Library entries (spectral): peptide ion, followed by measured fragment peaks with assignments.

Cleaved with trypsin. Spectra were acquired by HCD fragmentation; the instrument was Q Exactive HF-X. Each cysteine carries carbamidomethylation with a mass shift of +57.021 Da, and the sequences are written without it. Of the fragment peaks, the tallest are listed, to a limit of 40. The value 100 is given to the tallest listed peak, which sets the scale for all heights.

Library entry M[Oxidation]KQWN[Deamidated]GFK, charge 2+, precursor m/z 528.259
-----
	129.1042; 100 <y1-H2O>
	159.1151; 93
	147.1148; 55 <y1>
	567.2780; 51
	234.1483; 39
	620.3713; 38
	496.2549; 35
	707.4037; 32
	130.0882; 32 <y1-NH3>
	519.7757; 32
	351.2070; 31 <y3>
	466.2355; 28 <y4>
	333.2180; 28
	110.0731; 26
	763.3542; 25 <y6-NH3>
	652.3178; 24 <y5>
	212.1420; 24 <b2-CH4SO>
	187.1102; 23
	217.1402; 22
	339.1438; 21
	780.3776; 20 <y6>
	382.1961; 18
	520.2682; 18
	533.3373; 18
	276.1412; 18 <b2>
	452.2301; 16
	120.0827; 15 <F immonium>
	868.3891; 14
	600.3582; 13
	519.2798; 13
	762.3708; 13
	808.4555; 12
	212.1064; 12
	458.2205; 12
	252.1122; 12
	404.2015; 12 <b3>
	270.1481; 12
	453.2236; 12
	523.2692; 12
	184.1106; 12
-----
Probability: 99%

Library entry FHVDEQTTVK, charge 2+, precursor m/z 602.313
-----
	285.1384; 100 <b2>
	919.4852; 68 <y8>
	528.7769; 52 <y9++>
	820.4156; 31 <y7>
	129.1041; 29 <y1-H2O>
	589.3206; 27
	268.1118; 26
	257.1430; 22 <a2>
	147.1148; 22 <y1>
	384.2079; 20 <b3>
	166.0634; 17
	110.0731; 17 <H immonium>
	215.1423; 17
	525.3210; 14
	175.1217; 12
	245.0806; 11 <internal DE>
	130.0885; 10 <y1-NH3>
	197.1311; 9
	120.0827; 8 <F immonium>
	705.3877; 8 <y6>
	961.4558; 8
	246.1849; 8 <y2>
	237.1387; 7 <internal HV>
	593.3071; 7 <parent-H2O++>
	347.2332; 7 <y3>
	656.2960; 6
	897.4550; 6
	340.1554; 5
	359.2459; 5
	212.1233; 5
	584.2944; 5
	225.1265; 5
	246.1589; 4
	461.7097; 4
	217.0847; 4 <internal DE-CO>
	300.9488; 4
	201.1265; 4 <internal TV>
	268.1689; 4
	310.1811; 4
	576.3445; 4 <y5>
-----
Probability: 99%